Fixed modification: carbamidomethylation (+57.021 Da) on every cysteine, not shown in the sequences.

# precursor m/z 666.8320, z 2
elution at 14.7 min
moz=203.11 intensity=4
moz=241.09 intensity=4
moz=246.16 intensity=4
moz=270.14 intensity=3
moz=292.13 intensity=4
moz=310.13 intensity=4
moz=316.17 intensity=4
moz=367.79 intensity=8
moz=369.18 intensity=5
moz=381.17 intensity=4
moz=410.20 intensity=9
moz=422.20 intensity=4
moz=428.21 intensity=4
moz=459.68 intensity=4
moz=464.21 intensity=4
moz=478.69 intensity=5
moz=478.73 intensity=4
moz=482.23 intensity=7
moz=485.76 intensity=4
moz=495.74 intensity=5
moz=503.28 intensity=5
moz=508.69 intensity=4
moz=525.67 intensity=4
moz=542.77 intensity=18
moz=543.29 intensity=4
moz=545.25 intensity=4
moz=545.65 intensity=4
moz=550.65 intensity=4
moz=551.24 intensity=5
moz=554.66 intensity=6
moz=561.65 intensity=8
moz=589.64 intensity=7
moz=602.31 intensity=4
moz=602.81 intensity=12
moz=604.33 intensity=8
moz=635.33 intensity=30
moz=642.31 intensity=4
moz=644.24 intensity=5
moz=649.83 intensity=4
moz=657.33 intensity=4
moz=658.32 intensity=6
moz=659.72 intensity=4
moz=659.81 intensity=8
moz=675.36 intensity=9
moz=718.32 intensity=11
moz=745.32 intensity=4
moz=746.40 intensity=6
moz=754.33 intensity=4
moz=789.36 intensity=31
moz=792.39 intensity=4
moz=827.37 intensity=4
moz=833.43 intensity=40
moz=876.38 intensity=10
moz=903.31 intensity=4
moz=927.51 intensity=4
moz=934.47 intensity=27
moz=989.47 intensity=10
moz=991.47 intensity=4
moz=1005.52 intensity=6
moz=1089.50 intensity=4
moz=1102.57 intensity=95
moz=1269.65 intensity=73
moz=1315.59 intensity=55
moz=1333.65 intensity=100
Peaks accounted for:
- 503.28: y4
- 604.33: y5
- 675.36: y6
- 746.40: y7
- 833.43: y8
- 934.47: y9
- 1005.52: y10
- 1102.57: y11
- 602.31: y12²⁺
- 542.77: y11-H2O²⁺
- 381.17: b4-H2O
- 658.32: parent-NH3²⁺
- 270.14: internal-TPA
- 428.21: internal-PATSA
Top candidate: ETPATSAATVEQK
Certainty: 0.99
Mods: none
Elemental formula: C55H93N15O23
Explained intensity: 31%
Bonds covered: 9 of 12
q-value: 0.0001
Protein: Family with sequence similarity 234 member B (FAM234B, F1N5E1)
Species: Bos taurus
Order not shown by the fragments: V10-K13

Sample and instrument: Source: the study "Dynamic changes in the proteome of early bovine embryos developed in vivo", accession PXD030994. Sample species: Bos taurus. Embryo pools lysed, reduced, alkylated and Trypsin/LysC digested with PreOmics iST kit; one embryo-equivalent (~300 ng) on Aurora C18 nanoLC column, 120 min gradient, timsTOF Pro DDA-PASEF; spectral counting quantification. Enzyme: trypsin. MS used: timsTOF Pro.